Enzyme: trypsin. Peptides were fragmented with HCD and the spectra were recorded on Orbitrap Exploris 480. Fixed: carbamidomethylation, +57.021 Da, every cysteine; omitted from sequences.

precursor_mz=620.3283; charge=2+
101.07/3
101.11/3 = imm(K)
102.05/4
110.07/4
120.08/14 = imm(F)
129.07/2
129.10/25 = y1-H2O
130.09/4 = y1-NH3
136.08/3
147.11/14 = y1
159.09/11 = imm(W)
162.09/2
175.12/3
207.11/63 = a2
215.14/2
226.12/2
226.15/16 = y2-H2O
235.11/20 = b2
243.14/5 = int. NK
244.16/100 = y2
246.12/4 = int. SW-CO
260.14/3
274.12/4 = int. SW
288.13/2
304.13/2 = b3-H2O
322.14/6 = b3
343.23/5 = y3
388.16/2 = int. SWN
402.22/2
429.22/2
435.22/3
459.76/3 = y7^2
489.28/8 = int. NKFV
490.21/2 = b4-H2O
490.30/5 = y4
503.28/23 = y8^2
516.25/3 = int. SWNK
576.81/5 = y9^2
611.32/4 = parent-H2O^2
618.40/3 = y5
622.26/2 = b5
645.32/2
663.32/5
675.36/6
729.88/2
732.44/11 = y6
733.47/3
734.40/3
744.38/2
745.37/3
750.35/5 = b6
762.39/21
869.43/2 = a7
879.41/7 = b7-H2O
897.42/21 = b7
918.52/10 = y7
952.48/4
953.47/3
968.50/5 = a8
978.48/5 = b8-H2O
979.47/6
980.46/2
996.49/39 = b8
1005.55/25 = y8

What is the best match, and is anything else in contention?
SFSWNKFVPK - confident

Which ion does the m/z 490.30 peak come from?
The annotation at m/z 490.30 is y4, which stands for the last 4 residues (FVPK), charge 1+.

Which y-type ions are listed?
y1, y2, y3, y4, y5, y6, y7, y8 and y9.